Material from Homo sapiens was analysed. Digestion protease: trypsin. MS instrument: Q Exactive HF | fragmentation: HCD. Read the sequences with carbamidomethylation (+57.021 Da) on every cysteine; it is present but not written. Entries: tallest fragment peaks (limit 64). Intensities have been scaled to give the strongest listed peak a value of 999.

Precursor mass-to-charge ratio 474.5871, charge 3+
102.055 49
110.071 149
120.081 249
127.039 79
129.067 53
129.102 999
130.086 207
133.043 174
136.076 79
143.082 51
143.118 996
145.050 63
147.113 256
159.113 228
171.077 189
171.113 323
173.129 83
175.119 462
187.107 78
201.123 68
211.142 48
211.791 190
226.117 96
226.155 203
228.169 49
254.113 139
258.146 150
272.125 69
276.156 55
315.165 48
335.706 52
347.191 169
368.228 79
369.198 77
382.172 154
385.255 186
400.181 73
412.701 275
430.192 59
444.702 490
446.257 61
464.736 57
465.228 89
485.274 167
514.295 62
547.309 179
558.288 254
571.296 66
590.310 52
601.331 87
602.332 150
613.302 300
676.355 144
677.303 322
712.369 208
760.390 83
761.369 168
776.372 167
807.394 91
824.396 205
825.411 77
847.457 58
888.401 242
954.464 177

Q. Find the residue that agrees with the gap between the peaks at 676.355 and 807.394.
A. Subtraction gives 131.039, which matches the residue mass of methionine (M) (131.040).

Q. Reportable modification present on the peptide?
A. Nope.

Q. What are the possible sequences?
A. KNPKFMETVAEK
Posterior probability: 0.99

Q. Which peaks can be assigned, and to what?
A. y1+ (147.11) | y2+ (276.16) | y3+ (347.19) | y4+ (446.26) | y5+ (547.31) | y6+ (676.36) | y7+ (807.39) | y8+ (954.46) | y10++ (590.31) | y1-H2O+ (129.10) | y1-NH3+ (130.09) | y2-H2O+ (258.15) | b2-NH3+ (226.12) | E immonium (102.06) | F immonium (120.08)

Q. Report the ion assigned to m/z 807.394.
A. m/z 807.394, ion y7+, the last 7 residues (METVAEK), charge 1+.

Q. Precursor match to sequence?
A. The deviation from the calculated m/z of 474.5868 is +0.7 ppm.